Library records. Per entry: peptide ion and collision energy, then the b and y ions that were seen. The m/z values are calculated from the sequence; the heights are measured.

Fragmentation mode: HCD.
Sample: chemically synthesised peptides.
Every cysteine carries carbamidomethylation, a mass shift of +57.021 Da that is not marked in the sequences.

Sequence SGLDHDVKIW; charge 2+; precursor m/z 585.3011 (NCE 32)
145.061: 5% b2
205.097: 78% y1
258.145: 9% b3
318.181: 29% y2
373.172: 6% b4
399.219: 16% y6²⁺
426.714: 13% b8²⁺
446.276: 6% y3
456.732: 13% y7²⁺
483.256: 43% b9²⁺
510.231: 12% b5
513.274: 6% y8²⁺
541.785: 4% y9²⁺
625.258: 65% b6
660.372: 4% y5
724.326: 100% b7
797.430: 8% y6
852.421: 65% b8
912.457: 11% y7
965.505: 28% b9

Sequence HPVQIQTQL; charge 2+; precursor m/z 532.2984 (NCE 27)
132.102: 15% y1
231.627: 6% b4²⁺
235.119: 18% b2
260.160: 20% y2
288.169: 15% b5²⁺
334.187: 6% b3
352.198: 28% b6²⁺
361.208: 18% y3
402.722: 41% b7²⁺
462.246: 51% b4
466.751: 3% b8²⁺
489.267: 3% y4
575.330: 63% b5
703.389: 100% b6
804.436: 33% b7
932.495: 25% b8

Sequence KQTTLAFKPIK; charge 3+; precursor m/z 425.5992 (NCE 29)
147.113: 61% y1
260.197: 11% y2
316.710: 9% y5²⁺
352.229: 15% y6²⁺
357.250: 100% y3
358.208: 13% b3
408.771: 4% y7²⁺
459.774: 4% b8²⁺
485.345: 28% y4
572.340: 13% b5
632.413: 48% y5
643.377: 11% b6
703.450: 72% y6
790.446: 4% b7
816.534: 24% y7
917.582: 11% y8

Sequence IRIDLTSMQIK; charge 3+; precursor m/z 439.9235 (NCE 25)
147.113: 7% y1
249.655: 10% b4²⁺
260.152: 2% y4²⁺
260.197: 8% y2
270.192: 3% b2
303.668: 8% y5²⁺
306.197: 2% b5²⁺
354.191: 7% y6²⁺
356.721: 14% b6²⁺
383.277: 1% b3
388.255: 11% y3
498.303: 75% b4
519.296: 30% y4
602.840: 2% y10²⁺
606.328: 100% y5
611.388: 77% b5
707.376: 22% y6
712.435: 9% b6
799.467: 4% b7

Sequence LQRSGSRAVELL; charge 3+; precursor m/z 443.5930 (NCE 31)
132.102: 14% y1
245.186: 2% y2
393.222: 3% b7²⁺
428.741: 3% b8²⁺
478.275: 8% b9²⁺
542.305: 2% b5
542.797: 100% b10²⁺
599.339: 12% b11²⁺
608.344: 1% y11²⁺

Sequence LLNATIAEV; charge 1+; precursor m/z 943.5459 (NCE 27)
227.175: 11% b2
247.129: 5% y2
318.166: 7% y3
341.218: 36% b3
412.255: 39% b4
431.250: 7% y4
513.303: 100% b5
532.298: 16% y5
603.335: 4% y6
626.387: 59% b6
697.424: 48% b7
717.378: 11% y7
826.467: 48% b8

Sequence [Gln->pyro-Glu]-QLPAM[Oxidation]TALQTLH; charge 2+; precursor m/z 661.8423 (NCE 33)
156.077: 100% y1
269.161: 21% y2
322.176: 33% b3
370.208: 28% y3
393.213: 24% b4
498.267: 15% y4
540.249: 6% b5
549.784: 63% y10²⁺
611.351: 28% y5
682.388: 24% y6
783.436: 37% y7
930.471: 20% y8
1001.508: 17% y9

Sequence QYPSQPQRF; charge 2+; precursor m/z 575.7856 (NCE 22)
166.086: 2% y1
292.129: 34% b2
322.187: 3% y2
389.182: 1% b3
430.225: 66% y7²⁺
476.214: 5% b4
493.246: 4% b8²⁺
511.756: 3% y8²⁺
547.299: 55% y4
604.273: 3% b5
675.357: 3% y5
762.389: 6% y6
859.442: 100% y7